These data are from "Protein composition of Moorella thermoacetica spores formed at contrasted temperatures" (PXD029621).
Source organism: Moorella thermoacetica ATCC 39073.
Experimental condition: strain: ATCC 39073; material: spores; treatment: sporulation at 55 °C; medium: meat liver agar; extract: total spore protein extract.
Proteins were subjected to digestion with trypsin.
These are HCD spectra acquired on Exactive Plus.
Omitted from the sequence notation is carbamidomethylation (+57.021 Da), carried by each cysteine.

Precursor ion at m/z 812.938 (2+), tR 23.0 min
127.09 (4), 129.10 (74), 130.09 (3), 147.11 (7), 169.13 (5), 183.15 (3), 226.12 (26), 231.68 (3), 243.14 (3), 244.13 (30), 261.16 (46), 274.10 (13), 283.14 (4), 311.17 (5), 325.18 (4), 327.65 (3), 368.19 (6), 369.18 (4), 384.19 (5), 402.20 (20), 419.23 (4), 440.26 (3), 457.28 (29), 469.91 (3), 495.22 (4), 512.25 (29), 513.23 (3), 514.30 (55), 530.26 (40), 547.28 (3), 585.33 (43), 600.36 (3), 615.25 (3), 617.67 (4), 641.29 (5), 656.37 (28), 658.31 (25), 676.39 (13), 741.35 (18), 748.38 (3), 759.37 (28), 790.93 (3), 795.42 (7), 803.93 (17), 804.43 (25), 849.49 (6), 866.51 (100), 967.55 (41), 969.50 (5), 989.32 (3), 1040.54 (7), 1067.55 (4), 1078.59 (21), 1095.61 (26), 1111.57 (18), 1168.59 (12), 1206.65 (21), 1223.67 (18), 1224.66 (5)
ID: TGDKQQTPLAAGPVNK
Assignment confidence: confident, 99%
Modifications: none
Elemental formula: C69H117N21O24
Bonds covered: 11 of 15
Measured neutral mass: 1623.861 Da
Stretches of unproven order: T1-D3, P8-L9, P13-V14
Explained peaks:
129.10: y1-H2O
130.09: y1-NH3
147.11: y1
226.12: int AGP
244.13: y2-NH3
261.16: y2
274.10: b3
311.17: int PVN
325.18: int AGPV
368.19: int GPVN
384.19: b4-H2O
402.20: b4
457.28: y4
512.25: b5-H2O
513.23: b5-NH3
514.30: y5
530.26: b5
547.28: b11-H2O++
585.33: y6
641.29: b6-NH3
656.37: y7
658.31: b6
676.39: y13++
741.35: b7-H2O
759.37: b7
803.93: prec-H2O++
804.43: prec-NH3++
849.49: y9-NH3
866.51: y9
967.55: y10
969.50: b9
1040.54: b10
1078.59: y11-NH3
1095.61: y11
1111.57: b11
1168.59: b12
1206.65: y12-NH3
1223.67: y12